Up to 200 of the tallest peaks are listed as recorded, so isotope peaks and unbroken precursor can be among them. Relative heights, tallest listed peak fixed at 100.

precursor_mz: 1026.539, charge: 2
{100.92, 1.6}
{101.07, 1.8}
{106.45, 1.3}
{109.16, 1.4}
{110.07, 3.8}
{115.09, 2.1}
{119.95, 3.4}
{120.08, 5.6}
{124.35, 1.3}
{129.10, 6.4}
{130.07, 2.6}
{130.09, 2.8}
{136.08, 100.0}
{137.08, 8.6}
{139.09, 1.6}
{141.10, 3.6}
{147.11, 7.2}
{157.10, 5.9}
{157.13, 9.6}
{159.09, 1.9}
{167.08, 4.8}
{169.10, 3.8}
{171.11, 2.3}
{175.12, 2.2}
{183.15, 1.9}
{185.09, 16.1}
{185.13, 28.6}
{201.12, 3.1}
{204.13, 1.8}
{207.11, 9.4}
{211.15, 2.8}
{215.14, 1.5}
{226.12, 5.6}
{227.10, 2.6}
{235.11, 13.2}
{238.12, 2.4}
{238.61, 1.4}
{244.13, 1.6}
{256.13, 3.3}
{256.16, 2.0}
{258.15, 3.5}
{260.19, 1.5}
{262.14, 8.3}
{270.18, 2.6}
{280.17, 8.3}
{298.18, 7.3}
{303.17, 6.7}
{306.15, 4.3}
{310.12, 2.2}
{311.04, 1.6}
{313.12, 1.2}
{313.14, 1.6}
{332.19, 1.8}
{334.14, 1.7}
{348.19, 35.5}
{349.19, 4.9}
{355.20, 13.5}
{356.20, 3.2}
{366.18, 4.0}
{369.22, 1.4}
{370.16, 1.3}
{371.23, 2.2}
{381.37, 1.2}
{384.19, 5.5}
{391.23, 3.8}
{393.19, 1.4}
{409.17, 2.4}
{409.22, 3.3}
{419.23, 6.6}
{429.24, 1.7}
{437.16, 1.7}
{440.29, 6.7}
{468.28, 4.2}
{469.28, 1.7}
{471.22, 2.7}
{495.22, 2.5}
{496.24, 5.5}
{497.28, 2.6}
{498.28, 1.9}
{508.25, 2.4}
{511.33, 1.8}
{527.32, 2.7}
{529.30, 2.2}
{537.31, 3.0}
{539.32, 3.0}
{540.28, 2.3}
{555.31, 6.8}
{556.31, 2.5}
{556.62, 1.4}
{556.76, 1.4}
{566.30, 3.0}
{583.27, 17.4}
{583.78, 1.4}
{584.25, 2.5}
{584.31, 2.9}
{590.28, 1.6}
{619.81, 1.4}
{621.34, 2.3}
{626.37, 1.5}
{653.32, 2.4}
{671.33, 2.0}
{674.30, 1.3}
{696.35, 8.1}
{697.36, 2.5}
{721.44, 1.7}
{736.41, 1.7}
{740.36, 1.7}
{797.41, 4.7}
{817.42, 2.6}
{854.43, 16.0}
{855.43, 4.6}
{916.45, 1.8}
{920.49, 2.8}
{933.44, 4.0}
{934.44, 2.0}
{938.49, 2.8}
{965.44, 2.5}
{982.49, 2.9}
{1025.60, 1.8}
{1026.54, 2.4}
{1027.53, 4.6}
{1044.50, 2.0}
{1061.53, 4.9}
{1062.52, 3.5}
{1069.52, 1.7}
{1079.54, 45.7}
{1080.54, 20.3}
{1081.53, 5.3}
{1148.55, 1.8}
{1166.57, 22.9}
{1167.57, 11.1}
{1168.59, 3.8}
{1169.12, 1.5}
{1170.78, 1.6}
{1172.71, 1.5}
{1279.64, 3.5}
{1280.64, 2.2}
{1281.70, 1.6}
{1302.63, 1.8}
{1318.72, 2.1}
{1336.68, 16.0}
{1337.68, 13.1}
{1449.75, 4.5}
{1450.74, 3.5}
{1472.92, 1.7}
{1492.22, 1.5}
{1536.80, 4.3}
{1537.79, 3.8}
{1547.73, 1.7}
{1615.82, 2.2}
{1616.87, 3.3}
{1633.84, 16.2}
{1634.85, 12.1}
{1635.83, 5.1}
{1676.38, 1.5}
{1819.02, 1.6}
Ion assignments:
147.11 → y1 +K
262.14 → y2 +D
496.24 → y4 +SF
583.27 → y5 +S
696.35 → y6 +I
797.41 → y7 +T
854.43 → y8 +G
982.49 → y9 +Q
1079.54 → y10 +P
540.28 → y10++
1166.57 → y11 +S
583.78 → y11++
1279.64 → y12 +L
1336.68 → y13 +G
1449.75 → y14 +I
1536.80 → y15 +S
1633.84 → y16 +P
817.42 → y16++
185.13 → b2 +LA
348.19 → b3 +Y
419.23 → b4 +A
129.10 → y1-H2O
130.09 → y1-NH3
244.13 → y2-H2O
1061.53 → y10-H2O
1062.52 → y10-NH3
1148.55 → y11-H2O
1615.82 → y16-H2O
157.13 → a2
391.23 → a4
1026.54 → p++
141.10 → int AP-CO
157.10 → int PS-CO
167.08 → int PS-H2O
169.10 → int AP
171.11 → int IG
185.09 → int PS
201.12 → int SI
207.11 → int AY-CO
226.12 → int PQ
235.11 → int AY
238.12 → int APS-H2O
256.13 → int APS
258.15 → int SIG
280.17 → int PSI-H2O
298.18 → int PSI
306.15 → int AYA
355.20 → int PSIG
384.19 → int PQGT
468.28 → int PSIGL
555.31 → int PSIGLS
101.07 → Q immonium
120.08 → F immonium
136.08 → Y immonium
137.08 → Y immonium M+1
349.19 → b3 M+1
356.20 → int PSIG M+1
697.36 → y6 M+1
855.43 → y8 M+1
1080.54 → y10 M+1
1167.57 → y11 M+1
1168.59 → y11 M+2
1280.64 → y12 M+1
1337.68 → y13 M+1
1450.74 → y14 M+1
1537.79 → y15 M+1
1634.85 → y16 M+1
Match: LAYAPSIGLSPQGTISSFDK
P(correct): 0.99
Elemental formula: C93H146N22O30; Calculated monoisotopic mass: 2051.0575 Da; Intensity explained: 76%; Bond coverage: 17 of 19; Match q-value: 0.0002; Residues the ladder does not order: L1-A2, S17-F18

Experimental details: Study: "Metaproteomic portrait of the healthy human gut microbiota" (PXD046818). Sample conditions: organism: human gut metagenome; material: feces; clinical group: healthy. Peptides were generated by digestion with trypsin. Fragment spectra were generated by HCD and measured on orbitrap.